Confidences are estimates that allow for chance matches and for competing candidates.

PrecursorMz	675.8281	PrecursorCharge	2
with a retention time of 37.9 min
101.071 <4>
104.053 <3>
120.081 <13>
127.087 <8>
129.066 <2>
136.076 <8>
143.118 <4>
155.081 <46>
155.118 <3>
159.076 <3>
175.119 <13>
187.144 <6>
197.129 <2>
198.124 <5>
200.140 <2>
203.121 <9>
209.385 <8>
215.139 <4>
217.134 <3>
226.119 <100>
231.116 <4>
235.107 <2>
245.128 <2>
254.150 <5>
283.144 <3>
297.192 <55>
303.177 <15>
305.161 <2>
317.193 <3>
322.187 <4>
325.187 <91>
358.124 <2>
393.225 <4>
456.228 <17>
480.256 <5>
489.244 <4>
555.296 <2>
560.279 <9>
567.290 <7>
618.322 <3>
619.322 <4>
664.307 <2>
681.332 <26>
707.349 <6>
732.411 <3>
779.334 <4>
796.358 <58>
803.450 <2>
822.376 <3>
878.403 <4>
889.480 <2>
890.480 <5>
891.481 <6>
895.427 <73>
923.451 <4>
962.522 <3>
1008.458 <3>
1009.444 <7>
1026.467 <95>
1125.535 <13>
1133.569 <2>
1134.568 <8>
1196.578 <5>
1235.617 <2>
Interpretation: (+26)-AGAVMVDNSSAFR (confidence 90%)
PTMs: an acetaldehyde adduct on the N-terminus | Precursor error: +1.4 ppm | Bond coverage: 11 of 12 | Precursor neutral mass: 1349.642 Da | Residues the ladder does not order: A1-G2
Assigned peaks:
175.119 y1
322.187 y2
393.225 y3
480.256 y4
567.290 y5
681.332 y6
796.358 y7
895.427 y8
1026.467 y9
1125.535 y10
1196.578 y11
155.081 b2
226.119 b3
325.187 b4
456.228 b5
555.296 b6
305.161 y2-NH3
664.307 y6-NH3
779.334 y7-NH3
878.403 y8-NH3
1008.458 y9-H2O
1009.444 y9-NH3
127.087 a2
198.124 a3
297.192 a4
101.071 int(GA-CO)
129.066 int(GA)
159.076 int(SA)
203.121 int(VM-CO)
231.116 int(VM)
104.053 imm(M)
120.081 imm(F)

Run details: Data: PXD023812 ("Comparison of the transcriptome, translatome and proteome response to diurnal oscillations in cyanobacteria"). The sample was prepared from Synechocystis sp. PCC 6803 substr. GT-I. Sample details: strain: PCC 6803 substrain GT-I; material: cells; medium: BG-11; setting: turbidostat photobioreactor, artificial day-night light regime, 7% CO2. Peptides were produced with trypsin as the protease. Peptides were fragmented with HCD and the spectra were recorded on Q Exactive HF.